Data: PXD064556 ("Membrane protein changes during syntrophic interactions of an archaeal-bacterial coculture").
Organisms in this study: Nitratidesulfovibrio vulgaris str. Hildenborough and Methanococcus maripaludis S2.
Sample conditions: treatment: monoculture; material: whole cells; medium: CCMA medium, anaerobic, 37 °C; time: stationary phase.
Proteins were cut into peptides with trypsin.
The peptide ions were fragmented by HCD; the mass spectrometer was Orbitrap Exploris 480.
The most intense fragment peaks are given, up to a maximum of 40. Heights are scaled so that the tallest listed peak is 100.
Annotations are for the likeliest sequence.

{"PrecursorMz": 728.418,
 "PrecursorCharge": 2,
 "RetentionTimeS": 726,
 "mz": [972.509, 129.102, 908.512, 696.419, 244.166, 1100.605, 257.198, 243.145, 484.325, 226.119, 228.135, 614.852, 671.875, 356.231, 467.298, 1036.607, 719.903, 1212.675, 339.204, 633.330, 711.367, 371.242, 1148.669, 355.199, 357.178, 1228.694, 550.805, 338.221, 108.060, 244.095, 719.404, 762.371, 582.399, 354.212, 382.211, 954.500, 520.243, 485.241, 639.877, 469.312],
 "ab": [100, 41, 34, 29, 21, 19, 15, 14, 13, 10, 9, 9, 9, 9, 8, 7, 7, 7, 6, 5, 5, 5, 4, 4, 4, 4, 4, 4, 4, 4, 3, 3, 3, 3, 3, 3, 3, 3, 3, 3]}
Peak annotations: y2 +PK 244.166 | y4 +M(+15.99)E 520.243 | y5 +L 633.330 | y6 +E 762.371 | y8 +PL 972.509 | y9 +K 1100.605 | y9^2 550.805 | y10 +K 1228.694 | y10^2 614.852 | y11^2 +N 671.875 | b2 +IN 228.135 | b3 +K 356.231 | b4 +K 484.325 | b10 1212.675 | y1-H2O 129.102 | y3-H2O 355.199 | y8-CH4SO 908.512 | y8-H2O 954.500 | y9-CH4SO 1036.607 | y11-CH4SO^2 639.877 | b3-H2O 338.221 | b3-NH3 339.204 | b4-NH3 467.298 | b10-CH4SO 1148.669 | precursor-CH4SO^2 696.419 | precursor-NH3^2 719.903 | internal NK 243.145 | internal KK 257.198 | internal NKK 371.242
Top candidate: INKKPLELM(+15.99)EPK (prob. 0.99)
Mods: oxidation on M9
Elemental formula: C65H114N16O19S
Calculated mass: 1454.8167 Da
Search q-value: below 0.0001